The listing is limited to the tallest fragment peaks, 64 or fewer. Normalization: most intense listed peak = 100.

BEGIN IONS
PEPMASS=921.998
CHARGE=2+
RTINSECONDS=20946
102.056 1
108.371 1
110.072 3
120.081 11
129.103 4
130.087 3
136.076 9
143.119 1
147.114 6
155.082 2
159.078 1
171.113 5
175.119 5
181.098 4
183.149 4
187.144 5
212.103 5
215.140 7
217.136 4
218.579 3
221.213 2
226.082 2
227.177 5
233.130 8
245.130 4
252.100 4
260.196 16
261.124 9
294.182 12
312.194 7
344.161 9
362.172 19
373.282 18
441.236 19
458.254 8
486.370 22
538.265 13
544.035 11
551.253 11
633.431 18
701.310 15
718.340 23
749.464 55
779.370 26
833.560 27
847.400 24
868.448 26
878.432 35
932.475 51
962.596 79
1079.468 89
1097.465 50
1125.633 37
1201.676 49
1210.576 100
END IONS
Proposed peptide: YPTLENYESLFLLLK
Assignment confidence: high, 99%
Other possibilities: n/a
Monoisotopic mass: 1841.9815 Da
Intensity explained: 60%
Backbone bonds with an ion: 11 of 14
Order not shown by the fragments: Y1-P2, L4-N6
Peak assignments: 1210.576: b(10); 1079.468: b(9)-H2O; 962.596: y(8); 1097.465: b(9); 833.560: y(7); 718.340: b(6); 486.370: y(4); 362.172: b(3); 441.236: internal PTLE; 373.282: y(3); 633.431: y(5); 260.196: y(2); 701.310: b(6)-NH3; 294.182: internal PTL-H2O; 120.081: imm(F); 261.124: b(2); 136.076: imm(Y); 344.161: b(3)-H2O; 233.130: a(2); 312.194: internal PTL; 215.140: internal TL; 147.114: y(1); 187.144: internal TL-CO; 227.177: internal LL; 129.103: y(1)-H2O; 130.087: y(1)-NH3; 102.056: imm(E)

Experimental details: The study's record names Homo sapiens and Toxoplasma gondii RH. Sample details: strain: RH AP2XII-1 mAID / AP2XI-2 mAID; material: infected human foreskin fibroblast cells; genotype: AP2XII-1 and AP2XI-2 conditional double knockdown (auxin-inducible degron); treatment: indole-3-acetic acid (AP2 depletion); time: 48 h; medium: DMEM with 10% fetal bovine serum. The protease here was trypsin. Acquisition was done on Q Exactive HF.